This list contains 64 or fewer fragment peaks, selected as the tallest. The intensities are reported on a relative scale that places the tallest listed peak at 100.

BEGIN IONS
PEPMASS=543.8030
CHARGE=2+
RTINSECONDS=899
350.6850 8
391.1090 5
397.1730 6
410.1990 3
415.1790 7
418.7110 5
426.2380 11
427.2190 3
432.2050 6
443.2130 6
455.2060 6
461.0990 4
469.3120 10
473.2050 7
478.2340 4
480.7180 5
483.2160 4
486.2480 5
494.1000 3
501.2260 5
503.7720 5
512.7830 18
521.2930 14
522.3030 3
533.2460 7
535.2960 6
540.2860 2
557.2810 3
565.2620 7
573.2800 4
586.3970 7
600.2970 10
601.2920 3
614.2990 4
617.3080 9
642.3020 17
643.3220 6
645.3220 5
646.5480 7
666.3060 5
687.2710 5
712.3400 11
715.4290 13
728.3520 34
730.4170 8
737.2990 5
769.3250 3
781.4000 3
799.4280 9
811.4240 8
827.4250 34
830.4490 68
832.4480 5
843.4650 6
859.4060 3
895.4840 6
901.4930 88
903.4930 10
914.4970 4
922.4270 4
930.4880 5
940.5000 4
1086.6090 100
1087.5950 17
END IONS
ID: (cam)-KADEVQVLK
Chance of being right: 0.65
Could also be: K(cam)ADEVQVLK (0.25)
Too few site-determining ions to place the modification firmly.
Precursor neutral mass: 1085.591 Da
Peak identities, taking the likeliest candidate: 415.1790 is int(ADEV), 469.3120 is y4-H2O, 483.2160 is b4-H2O, 501.2260 is b4, 535.2960 is precursor-NH3²⁺, 586.3970 is y5, 600.2970 is b5, 715.4290 is y6, 728.3520 is b6, 799.4280 is a7, 827.4250 is b7, 830.4490 is y7, 901.4930 is y8, 940.5000 is b8, 1086.6090 is precursor

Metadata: Digestion of the proteins employed trypsin. Data were collected on timsTOF Pro.